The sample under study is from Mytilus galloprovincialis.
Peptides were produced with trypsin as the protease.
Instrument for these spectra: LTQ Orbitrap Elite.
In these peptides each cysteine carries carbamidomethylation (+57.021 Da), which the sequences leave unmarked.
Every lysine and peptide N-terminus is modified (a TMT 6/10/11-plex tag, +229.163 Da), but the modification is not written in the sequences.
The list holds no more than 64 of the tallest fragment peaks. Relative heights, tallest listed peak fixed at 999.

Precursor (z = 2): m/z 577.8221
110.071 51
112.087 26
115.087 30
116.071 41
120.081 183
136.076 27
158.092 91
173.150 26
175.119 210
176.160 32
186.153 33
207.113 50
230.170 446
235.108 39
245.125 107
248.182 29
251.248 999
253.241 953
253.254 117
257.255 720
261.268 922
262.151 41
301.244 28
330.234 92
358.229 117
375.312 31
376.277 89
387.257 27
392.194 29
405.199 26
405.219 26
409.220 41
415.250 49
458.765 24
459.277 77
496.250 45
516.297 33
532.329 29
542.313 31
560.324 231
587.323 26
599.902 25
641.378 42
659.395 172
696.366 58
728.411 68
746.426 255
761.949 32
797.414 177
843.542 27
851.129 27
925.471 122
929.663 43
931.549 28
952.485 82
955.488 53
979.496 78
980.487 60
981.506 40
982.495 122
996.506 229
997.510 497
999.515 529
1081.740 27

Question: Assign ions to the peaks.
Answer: 175.119 y1, 262.151 y2, 409.220 y3, 496.250 y4, 696.366 y6, 797.414 y7, 358.229 b1, 459.277 b2, 560.324 b3, 659.395 b4, 746.426 b5, 158.092 y1-17, 245.125 y2-17, 392.194 y3-17, 542.313 b3-18, 641.378 b4-18, 728.411 b5-18, 330.234 a1, 532.329 a3, 112.087 Imm-R-17, 120.081 Imm-F, 230.170 intact tag

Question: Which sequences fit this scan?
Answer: QTTVSFSR
Confidence: 99%

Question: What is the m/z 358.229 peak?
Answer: Ion b1 is the peak at m/z 358.229: the first residue (Q), charge 1+.